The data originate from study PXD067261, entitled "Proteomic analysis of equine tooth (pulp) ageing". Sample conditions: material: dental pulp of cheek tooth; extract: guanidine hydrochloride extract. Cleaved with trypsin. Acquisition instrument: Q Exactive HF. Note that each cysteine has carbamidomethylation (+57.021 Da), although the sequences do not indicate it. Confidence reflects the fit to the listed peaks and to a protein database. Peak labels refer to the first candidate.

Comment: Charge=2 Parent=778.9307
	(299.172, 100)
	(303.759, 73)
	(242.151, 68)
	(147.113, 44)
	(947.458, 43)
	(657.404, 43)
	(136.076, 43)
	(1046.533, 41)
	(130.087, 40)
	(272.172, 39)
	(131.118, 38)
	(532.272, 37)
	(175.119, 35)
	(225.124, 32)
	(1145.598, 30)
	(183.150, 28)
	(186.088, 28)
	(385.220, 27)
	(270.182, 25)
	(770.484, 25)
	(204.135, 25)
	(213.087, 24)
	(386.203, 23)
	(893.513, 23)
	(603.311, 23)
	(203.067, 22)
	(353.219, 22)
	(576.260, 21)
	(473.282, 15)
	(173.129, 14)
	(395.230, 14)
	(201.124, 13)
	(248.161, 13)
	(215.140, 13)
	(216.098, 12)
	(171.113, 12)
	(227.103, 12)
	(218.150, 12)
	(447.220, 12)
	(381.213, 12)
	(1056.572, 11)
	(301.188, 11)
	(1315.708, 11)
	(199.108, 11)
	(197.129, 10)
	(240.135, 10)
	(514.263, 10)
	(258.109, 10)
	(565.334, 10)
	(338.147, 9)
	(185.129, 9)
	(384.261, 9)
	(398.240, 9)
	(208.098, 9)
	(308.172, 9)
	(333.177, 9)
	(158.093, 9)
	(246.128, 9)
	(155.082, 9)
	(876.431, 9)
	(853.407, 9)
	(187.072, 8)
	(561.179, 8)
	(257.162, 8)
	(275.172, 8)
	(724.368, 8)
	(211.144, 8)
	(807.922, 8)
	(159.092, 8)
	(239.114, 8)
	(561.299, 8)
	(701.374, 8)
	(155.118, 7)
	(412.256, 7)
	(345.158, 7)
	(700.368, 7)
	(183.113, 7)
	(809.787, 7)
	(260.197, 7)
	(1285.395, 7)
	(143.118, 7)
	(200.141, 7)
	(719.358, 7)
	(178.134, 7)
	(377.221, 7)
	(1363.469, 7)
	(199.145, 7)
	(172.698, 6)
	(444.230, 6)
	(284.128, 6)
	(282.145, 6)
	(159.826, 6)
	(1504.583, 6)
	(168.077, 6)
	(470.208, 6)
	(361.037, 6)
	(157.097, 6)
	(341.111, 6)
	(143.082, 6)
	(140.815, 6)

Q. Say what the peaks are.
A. y1-NH3 (130.09) | y1 (147.11) | b2-NH3 (225.12) | b2 (242.15) | y2-H2O (257.16) | int. GLV (270.18) | y2 (275.17) | b3-NH3 (282.15) | b3 (299.17) | int. ACL (345.16) | a4 (384.26) | y3-H2O (385.22) | y3-NH3 (386.20) | b4-NH3 (395.23) | int. QGLV (398.24) | b4 (412.26) | int. VACL (444.23) | y4-H2O (514.26) | y4 (532.27) | y5 (603.31) | y7 (876.43) | y8 (947.46) | y9 (1046.53) | y10 (1145.60) | y12 (1315.71)

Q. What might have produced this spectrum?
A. {"LQGLVVACLAEQQK": "firm, 99%"}